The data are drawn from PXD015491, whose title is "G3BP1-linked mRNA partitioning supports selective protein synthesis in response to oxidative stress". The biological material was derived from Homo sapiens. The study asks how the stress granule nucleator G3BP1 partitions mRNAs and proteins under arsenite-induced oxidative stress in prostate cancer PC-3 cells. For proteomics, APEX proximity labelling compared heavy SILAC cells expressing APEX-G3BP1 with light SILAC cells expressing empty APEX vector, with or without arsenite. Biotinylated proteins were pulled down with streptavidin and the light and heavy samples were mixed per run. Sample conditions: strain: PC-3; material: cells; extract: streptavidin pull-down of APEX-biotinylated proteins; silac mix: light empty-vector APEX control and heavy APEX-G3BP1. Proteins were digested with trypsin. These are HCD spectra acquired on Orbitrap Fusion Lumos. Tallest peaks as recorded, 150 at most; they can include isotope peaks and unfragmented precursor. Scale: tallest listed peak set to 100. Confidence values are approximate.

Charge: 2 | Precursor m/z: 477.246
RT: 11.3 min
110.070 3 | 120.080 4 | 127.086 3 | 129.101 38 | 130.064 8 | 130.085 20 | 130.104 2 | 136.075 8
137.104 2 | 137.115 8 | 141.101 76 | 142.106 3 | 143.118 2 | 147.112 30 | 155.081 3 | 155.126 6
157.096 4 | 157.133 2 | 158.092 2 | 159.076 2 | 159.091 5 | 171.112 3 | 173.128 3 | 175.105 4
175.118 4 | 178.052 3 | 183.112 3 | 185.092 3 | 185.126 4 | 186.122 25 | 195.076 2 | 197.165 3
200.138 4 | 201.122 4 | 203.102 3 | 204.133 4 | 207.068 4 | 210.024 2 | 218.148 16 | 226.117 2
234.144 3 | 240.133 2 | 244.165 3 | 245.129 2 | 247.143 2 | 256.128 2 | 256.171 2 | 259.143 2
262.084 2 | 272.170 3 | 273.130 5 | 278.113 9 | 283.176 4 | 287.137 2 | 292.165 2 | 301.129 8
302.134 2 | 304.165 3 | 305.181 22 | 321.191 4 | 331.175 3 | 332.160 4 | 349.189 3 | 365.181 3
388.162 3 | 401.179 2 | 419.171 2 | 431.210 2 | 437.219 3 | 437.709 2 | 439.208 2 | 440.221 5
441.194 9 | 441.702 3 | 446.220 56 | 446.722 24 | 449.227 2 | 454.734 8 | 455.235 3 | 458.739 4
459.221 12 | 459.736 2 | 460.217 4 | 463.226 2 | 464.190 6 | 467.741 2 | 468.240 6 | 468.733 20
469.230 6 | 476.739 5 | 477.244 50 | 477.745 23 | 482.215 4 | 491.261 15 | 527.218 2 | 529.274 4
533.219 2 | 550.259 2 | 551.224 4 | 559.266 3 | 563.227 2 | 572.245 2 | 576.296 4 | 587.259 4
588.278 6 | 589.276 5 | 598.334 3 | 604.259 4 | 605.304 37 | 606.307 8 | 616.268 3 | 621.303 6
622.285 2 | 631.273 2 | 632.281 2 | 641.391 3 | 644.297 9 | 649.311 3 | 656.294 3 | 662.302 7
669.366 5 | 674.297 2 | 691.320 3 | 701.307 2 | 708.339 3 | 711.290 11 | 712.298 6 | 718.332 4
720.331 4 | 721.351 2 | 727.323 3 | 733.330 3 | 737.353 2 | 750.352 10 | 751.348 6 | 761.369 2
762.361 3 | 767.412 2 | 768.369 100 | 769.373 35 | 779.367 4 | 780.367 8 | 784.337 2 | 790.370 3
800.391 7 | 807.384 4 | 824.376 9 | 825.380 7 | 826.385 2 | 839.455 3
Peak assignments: 768.369 y6, 477.244 parent++, 129.101 y1-H2O, 605.304 y5, 769.373 y6 13C, 147.112 y1, 186.122 b1, 477.745 parent++ 13C, 305.181 y3, 468.733 parent-NH3++, 130.085 y1-NH3, 218.148 y2, 491.261 y4, 750.352 y6-H2O, 278.113 internal-YN, 136.075 Imm-Y, 606.307 y5 13C, 301.129 internal-NW, 469.230 parent-NH3++ 13C, 468.240 parent-H2O++, 588.278 y5-NH3, 464.190 internal-YNW, 159.091 Imm-W, 201.122 y2-NH3, 807.384 b6, 332.160 b2-NH3, 321.191 a2, 200.138 y2-H2O, 551.224 internal-YNWS, 718.332 b5-H2O, 388.162 internal-NWS, 349.189 b2, 331.175 b2-H2O, 649.311 b4, 302.134 internal-NW 13C, 159.076 internal-SA, 463.226 b3, 130.104 y1-H2O 13C
Peptide matches:
- [+57.0215]-KYNWSAK (65%)
- K[+57.0215]YNWSAK (25%)
Protein: Large ribosomal subunit protein eL37 (RPL37, P61927)
Residues: 46-52
Organism: Homo sapiens
Observed mass: 952.477 Da